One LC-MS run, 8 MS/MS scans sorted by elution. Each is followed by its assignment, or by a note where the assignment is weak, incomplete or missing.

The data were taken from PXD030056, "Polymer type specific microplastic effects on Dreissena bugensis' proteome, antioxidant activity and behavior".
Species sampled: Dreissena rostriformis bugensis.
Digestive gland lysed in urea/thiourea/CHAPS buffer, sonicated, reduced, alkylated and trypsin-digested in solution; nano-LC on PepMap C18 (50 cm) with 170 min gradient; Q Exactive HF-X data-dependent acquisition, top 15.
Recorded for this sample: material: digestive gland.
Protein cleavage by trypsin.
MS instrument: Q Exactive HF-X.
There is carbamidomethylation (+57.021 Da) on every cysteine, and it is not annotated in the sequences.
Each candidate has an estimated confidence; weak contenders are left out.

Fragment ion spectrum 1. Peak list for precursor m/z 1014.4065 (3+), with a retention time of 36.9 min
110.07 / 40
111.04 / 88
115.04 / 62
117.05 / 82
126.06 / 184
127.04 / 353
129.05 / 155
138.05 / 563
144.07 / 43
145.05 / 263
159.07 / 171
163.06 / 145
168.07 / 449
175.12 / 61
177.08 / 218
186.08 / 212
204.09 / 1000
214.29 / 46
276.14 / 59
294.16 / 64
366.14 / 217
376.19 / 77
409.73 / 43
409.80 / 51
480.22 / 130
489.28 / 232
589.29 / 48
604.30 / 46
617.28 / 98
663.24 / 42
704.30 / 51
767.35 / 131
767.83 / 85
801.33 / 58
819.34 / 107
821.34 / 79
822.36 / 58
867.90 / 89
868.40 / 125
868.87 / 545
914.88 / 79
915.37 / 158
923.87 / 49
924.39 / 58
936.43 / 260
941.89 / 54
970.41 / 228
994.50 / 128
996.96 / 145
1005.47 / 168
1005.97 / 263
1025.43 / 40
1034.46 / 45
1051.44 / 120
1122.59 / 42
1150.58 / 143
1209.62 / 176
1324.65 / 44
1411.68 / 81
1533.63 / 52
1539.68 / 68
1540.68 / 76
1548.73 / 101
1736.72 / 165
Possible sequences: unknown

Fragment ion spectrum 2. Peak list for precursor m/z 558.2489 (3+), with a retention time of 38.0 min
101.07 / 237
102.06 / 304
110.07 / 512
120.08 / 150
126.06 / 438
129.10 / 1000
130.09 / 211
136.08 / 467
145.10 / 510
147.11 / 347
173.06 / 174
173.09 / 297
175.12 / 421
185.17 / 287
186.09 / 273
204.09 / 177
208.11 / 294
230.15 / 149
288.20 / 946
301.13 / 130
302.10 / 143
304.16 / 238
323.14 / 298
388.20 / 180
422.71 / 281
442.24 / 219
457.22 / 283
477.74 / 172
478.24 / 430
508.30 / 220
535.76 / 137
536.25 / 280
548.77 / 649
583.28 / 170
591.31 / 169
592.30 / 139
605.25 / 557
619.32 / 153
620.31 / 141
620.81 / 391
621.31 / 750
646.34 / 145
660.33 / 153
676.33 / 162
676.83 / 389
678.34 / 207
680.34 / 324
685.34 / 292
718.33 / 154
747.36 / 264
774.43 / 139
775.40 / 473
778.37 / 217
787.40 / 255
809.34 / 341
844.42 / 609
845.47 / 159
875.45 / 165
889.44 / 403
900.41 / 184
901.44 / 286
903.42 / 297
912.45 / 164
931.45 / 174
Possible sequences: no reliable match

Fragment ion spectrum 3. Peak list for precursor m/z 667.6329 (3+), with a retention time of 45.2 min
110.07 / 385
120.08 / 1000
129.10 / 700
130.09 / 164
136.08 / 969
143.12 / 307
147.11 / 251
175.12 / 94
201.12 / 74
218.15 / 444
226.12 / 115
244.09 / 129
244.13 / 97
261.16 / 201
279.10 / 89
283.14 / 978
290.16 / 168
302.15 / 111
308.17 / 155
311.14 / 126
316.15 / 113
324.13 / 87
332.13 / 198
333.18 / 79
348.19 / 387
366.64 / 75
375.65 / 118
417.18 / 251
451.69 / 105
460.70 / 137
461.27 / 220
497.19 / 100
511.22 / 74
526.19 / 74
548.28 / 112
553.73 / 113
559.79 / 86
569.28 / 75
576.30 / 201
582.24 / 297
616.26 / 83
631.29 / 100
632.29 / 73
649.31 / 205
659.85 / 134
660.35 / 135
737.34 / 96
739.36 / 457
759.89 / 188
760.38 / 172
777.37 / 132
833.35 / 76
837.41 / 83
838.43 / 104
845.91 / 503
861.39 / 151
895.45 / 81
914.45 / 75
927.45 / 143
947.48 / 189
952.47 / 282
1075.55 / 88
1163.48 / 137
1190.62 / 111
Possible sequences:
#1 GIHGEHSDSEGGVYDISNK [0.99]
Modifications: none
Calculated monoisotopic mass: 1999.8872 Da
Share of listed intensity explained: 52%
Bonds covered: 13 of 18
Fragment assignments: 136.08 = Imm-Y, 129.10 = y1-H2O, 739.36 = y6, 348.19 = y3, 110.07 = Imm-H, 143.12 = a2, 582.24 = b12++, 952.47 = y9, 147.11 = y1, 417.18 = b8++, 461.27 = y4, 261.16 = y2, 576.30 = y5, 290.16 = b3-H2O, 130.09 = y1-NH3, 308.17 = b3, 460.70 = b9++, 1163.48 = b12, 244.09 = internal EGG, 553.73 = b11++, 316.15 = b6++, 451.69 = b9-H2O++, 838.43 = y7, 631.29 = b6, 244.13 = y2-NH3, 279.10 = internal YD, 324.13 = internal HGE, 895.45 = y8, 833.35 = b8, 201.12 = internal IS

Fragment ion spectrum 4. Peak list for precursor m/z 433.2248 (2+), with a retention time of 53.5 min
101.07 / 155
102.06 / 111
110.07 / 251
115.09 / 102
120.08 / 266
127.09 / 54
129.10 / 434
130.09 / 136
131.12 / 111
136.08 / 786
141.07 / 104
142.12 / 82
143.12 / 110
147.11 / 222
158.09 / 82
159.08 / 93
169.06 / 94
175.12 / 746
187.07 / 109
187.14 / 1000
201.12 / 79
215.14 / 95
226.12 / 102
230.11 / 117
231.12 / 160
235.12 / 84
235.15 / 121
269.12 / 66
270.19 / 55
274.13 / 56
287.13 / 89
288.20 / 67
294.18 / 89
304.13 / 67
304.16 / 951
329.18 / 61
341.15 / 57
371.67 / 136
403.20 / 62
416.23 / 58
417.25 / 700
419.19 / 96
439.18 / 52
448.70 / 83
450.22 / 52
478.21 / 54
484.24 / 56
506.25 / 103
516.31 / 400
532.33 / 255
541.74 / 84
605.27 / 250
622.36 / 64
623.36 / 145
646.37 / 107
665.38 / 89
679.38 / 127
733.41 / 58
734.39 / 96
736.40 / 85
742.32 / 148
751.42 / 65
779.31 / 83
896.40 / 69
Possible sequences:
#1 EGYVLER [0.98]
Modifications: none
Calculated monoisotopic mass: 864.4341 Da
Share of listed intensity explained: 40%
Bonds covered: 6 of 6
Fragment assignments: 304.16 = y2, 136.08 = Imm-Y, 175.12 = y1, 417.25 = y3, 516.31 = y4, 679.38 = y5, 102.06 = a1, 187.07 = b2, 169.06 = b2-H2O, 159.08 = a2, 287.13 = y2-NH3, 736.40 = y6, 158.09 = y1-NH3

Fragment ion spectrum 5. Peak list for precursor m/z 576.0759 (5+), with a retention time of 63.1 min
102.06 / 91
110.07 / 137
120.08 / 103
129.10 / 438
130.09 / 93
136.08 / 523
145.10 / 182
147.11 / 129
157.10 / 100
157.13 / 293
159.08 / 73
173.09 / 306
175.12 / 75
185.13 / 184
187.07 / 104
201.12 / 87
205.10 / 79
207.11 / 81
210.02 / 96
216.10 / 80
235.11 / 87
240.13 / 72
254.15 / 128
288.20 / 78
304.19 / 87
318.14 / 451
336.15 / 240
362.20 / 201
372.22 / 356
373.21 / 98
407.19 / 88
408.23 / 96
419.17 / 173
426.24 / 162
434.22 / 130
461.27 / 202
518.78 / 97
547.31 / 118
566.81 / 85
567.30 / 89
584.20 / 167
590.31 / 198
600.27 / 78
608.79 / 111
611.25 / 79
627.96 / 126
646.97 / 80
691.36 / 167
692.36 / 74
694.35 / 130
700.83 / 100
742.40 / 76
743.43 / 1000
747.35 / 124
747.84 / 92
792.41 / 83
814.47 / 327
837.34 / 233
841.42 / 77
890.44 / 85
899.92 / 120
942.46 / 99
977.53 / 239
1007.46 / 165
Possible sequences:
#1 ALCHEVHTFRPFSSETGGATTEVSQK [0.90]
Modifications: only the fixed ones
Calculated monoisotopic mass: 2875.3559 Da
Share of listed intensity explained: 30%
Bonds covered: 10 of 25
Fragment assignments: 129.10 = y1-H2O, 173.09 = y3-NH3++, 157.13 = a2, 461.27 = y4, 362.20 = y3, 590.31 = y5, 185.13 = b2, 691.36 = y6, 1007.46 = b18++, 110.07 = Imm-H, 147.11 = y1, 899.92 = b15++, 120.08 = Imm-F, 130.09 = y1-NH3, 102.06 = Imm-E, 792.41 = y7, 216.10 = internal TGG, 611.25 = b5, 600.27 = b15+++

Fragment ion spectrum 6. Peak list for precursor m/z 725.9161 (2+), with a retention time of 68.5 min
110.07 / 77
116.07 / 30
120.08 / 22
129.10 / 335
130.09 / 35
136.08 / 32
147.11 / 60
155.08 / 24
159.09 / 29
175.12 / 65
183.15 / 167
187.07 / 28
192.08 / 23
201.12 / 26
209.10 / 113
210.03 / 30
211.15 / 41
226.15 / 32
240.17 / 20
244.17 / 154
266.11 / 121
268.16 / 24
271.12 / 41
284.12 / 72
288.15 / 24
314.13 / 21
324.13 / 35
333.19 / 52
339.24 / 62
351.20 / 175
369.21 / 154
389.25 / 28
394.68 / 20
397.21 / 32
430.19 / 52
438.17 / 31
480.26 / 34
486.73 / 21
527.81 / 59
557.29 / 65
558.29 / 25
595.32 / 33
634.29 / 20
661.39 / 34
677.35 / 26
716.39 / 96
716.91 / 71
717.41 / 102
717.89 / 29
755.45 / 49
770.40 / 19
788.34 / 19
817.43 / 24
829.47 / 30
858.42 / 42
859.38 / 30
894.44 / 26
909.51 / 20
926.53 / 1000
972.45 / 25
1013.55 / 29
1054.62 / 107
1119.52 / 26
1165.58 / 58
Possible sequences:
#1 EGPIKPLPTEITR [0.99]
Modifications: none
Calculated monoisotopic mass: 1449.8191 Da
Share of listed intensity explained: 54%
Bonds covered: 9 of 12
Fragment assignments: 926.53 = y8, 183.15 = internal PI-CO, 369.21 = a4, 266.11 = b3-H2O, 1054.62 = y9, 717.41 = prec-NH3++, 716.39 = y6, 284.12 = b3, 716.91 = prec-H2O++, 175.12 = y1, 339.24 = internal PIK, 527.81 = y9++, 211.15 = internal PI, 661.39 = y12++, 226.15 = internal KP, 397.21 = b4, 829.47 = y7, 187.07 = b2, 389.25 = y3, 155.08 = internal GP, 268.16 = internal GPI, 909.51 = y8-NH3

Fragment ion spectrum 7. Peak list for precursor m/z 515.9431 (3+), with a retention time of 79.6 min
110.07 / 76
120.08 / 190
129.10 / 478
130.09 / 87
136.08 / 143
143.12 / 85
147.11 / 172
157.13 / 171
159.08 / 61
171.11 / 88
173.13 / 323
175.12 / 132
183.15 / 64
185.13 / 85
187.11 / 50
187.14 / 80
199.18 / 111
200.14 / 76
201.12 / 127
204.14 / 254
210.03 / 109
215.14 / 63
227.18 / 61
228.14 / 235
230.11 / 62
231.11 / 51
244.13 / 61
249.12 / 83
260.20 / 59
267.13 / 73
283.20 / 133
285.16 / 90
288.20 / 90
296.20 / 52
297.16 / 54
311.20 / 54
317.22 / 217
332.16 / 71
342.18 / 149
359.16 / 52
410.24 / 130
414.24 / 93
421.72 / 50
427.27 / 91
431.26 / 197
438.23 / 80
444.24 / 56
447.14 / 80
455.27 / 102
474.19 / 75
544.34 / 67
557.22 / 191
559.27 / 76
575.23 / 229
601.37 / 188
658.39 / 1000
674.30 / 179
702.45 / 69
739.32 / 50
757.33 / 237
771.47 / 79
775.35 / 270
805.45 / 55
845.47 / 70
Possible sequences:
#1 SLKDDDTLGGLNLGK [0.99]
Modifications: none
Calculated monoisotopic mass: 1544.8046 Da
Share of listed intensity explained: 63%
Bonds covered: 12 of 14
Fragment assignments: 658.39 = y7, 129.10 = y1-H2O, 173.13 = a2, 775.35 = b7, 204.14 = y2, 757.33 = b7-H2O, 228.14 = internal LN, 317.22 = y3, 431.26 = y4, 601.37 = y6, 674.30 = b6, 147.11 = y1, 342.18 = internal GGLN, 201.12 = b2, 414.24 = y4-NH3, 285.16 = internal GLN, 171.11 = internal LG, 130.09 = y1-NH3, 143.12 = internal LG-CO, 187.14 = internal TL-CO, 447.14 = internal DDDT, 771.47 = y8, 200.14 = internal LN-CO, 559.27 = b5, 474.19 = internal KDDD, 544.34 = y5, 215.14 = internal TL, 244.13 = internal KD, 444.24 = b4, 359.16 = internal KDD, 187.11 = y2-NH3

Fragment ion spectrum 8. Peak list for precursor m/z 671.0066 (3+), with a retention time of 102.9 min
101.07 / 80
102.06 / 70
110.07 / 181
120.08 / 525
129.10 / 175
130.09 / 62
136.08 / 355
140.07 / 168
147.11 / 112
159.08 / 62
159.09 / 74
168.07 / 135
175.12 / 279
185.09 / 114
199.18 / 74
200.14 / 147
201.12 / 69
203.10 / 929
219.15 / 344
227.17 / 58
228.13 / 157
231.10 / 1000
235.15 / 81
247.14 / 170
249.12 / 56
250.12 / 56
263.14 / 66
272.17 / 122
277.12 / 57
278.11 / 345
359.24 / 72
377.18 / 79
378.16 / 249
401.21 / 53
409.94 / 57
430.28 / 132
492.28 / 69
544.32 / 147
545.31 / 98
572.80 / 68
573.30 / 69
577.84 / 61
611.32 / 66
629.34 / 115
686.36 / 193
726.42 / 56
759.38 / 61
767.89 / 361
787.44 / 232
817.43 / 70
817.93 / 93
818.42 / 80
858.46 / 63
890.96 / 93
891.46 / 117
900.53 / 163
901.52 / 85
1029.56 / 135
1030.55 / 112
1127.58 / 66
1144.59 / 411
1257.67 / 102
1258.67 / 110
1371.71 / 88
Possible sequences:
#1 TEFVYNIDEIDKNAAIR [0.99]
Modifications: none
Calculated monoisotopic mass: 2010.0058 Da
Share of listed intensity explained: 77%
Bonds covered: 13 of 16
Fragment assignments: 231.10 = b2, 203.10 = a2, 120.08 = Imm-F, 1144.59 = y10, 767.89 = y13++, 136.08 = Imm-Y, 278.11 = internal YN, 219.15 = internal FV-CO, 175.12 = y1, 378.16 = b3, 787.44 = y7, 686.36 = y12++, 247.14 = internal FV, 900.53 = y8, 228.13 = internal NI, 200.14 = internal NI-CO, 544.32 = y5, 1029.56 = y9, 430.28 = y4, 891.46 = y15++ iso1, 629.34 = y11++, 1258.67 = y11 iso1, 1257.67 = y11, 817.93 = y14++ iso1, 890.96 = y15++, 1371.71 = y12, 235.15 = internal VY-CO, 377.18 = internal VYN, 359.24 = y3, 102.06 = Imm-E, 817.43 = y14++, 573.30 = y10++ iso1, 572.80 = y10++, 1127.58 = y10-NH3, 263.14 = internal VY, 759.38 = y13-NH3++, 277.12 = internal EF, 249.12 = internal EF-CO, 250.12 = internal YN-CO